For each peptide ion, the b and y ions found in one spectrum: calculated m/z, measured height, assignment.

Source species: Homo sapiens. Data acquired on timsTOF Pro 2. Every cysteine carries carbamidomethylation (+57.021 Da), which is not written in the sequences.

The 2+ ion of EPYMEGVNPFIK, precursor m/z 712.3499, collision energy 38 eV
260.197 / 2979 "y2"
390.166 / 1404 "b3"
407.265 / 1404 "y3"
504.318 / 9419 "y4"
521.206 / 3633 "b4"
618.361 / 5254 "y5"
650.249 / 1501 "b5"
717.429 / 2349 "y6"
774.451 / 5957 "y7"
806.339 / 1840 "b7"
903.493 / 10000 "y8"
920.382 / 969 "b8"
1017.435 / 823 "b9"
1034.534 / 2737 "y9"
1164.503 / 1332 "b10"
1197.597 / 1332 "y10"

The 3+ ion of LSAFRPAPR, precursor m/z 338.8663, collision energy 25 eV
272.172 / 2700 "y2"
343.209 / 2937 "y3"
372.214 / 3145 "b7²⁺"
372.219 / 1989 "y6²⁺"
407.738 / 5640 "y7²⁺"
440.262 / 3887 "y4"
451.254 / 10000 "y8²⁺"
575.330 / 1721 "b5"
596.363 / 1157 "y5"

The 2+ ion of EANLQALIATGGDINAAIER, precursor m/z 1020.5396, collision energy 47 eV
304.162 / 4678 "y2"
315.130 / 4302 "b3"
417.246 / 2366 "y3"
428.214 / 5215 "b4"
488.283 / 5054 "y4"
556.273 / 4355 "b5"
559.320 / 5430 "y5"
627.310 / 4517 "b6"
673.363 / 4839 "y6"
740.394 / 8979 "b7"
786.447 / 2688 "y7"
853.478 / 10000 "b8"
901.474 / 2903 "y8"
924.515 / 2742 "b9"
958.495 / 3494 "y9"
1015.517 / 4141 "y10"
1025.563 / 4409 "b10"
1116.564 / 5215 "y11"
1139.605 / 3010 "b12"
1187.601 / 5537 "y12"
1300.686 / 5107 "y13"
1413.770 / 2795 "y14"
1484.807 / 2634 "y15"

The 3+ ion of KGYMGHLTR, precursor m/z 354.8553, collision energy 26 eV
263.658 / 5669 "y4²⁺"
276.167 / 8291 "y2"
357.689 / 5977 "y6²⁺"
389.251 / 6279 "y3"
480.228 / 549 "b4"
526.310 / 6953 "y4"
537.249 / 5122 "b5"
583.331 / 10000 "y5"
674.308 / 2744 "b6"
714.372 / 9697 "y6"

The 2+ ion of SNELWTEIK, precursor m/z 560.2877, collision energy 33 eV
202.082 / 482 "b2"
260.197 / 1349 "y2"
331.125 / 3430 "b3"
389.239 / 2832 "y3"
444.209 / 693 "b4"
490.287 / 2369 "y4"
630.288 / 1676 "b5"
676.366 / 10000 "y5"
731.336 / 1233 "b6"
789.451 / 3777 "y6"
860.378 / 1214 "b7"
918.493 / 5493 "y7"
973.463 / 906 "b8"

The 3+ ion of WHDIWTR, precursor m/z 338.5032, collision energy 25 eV
276.167 / 8276 "y2"
324.146 / 4897 "b2"
414.212 / 5518 "y6²⁺"
439.172 / 3999 "b3"
462.246 / 5239 "y3"
575.330 / 3723 "y4"
690.357 / 10000 "y5"

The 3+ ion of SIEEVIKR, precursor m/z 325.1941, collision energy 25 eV
303.214 / 6172 "y2"
330.166 / 6313 "b3"
387.229 / 1631 "y6²⁺"
416.298 / 3333 "y3"
515.366 / 3901 "y4"
644.409 / 10000 "y5"
773.452 / 6807 "y6"

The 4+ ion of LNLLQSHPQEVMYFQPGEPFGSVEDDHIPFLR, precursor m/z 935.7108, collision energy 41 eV
391.737 / 8120 "y6²⁺"
454.302 / 5752 "b4"
532.324 / 3979 "y4"
571.285 / 6396 "y9²⁺"
580.807 / 1882 "b10²⁺"
630.341 / 10000 "b11²⁺"
645.408 / 3279 "y5"
692.846 / 6826 "y12²⁺"
695.861 / 5913 "b12²⁺"
777.393 / 3494 "b13²⁺"
782.467 / 3440 "y6"
806.452 / 5913 "b7"
814.907 / 5430 "y14²⁺"
850.927 / 4248 "b14²⁺"
879.428 / 4194 "y15²⁺"
903.505 / 2312 "b8"
907.939 / 3926 "y16²⁺"
914.956 / 5269 "b15²⁺"
956.465 / 8066 "y17²⁺"
1020.495 / 3765 "y18²⁺"
1056.515 / 6235 "b18²⁺"
1094.029 / 6021 "y19²⁺"
1141.564 / 3708 "y9"
1175.561 / 7471 "y20²⁺"
1259.674 / 3171 "b11"
1390.715 / 3926 "b12"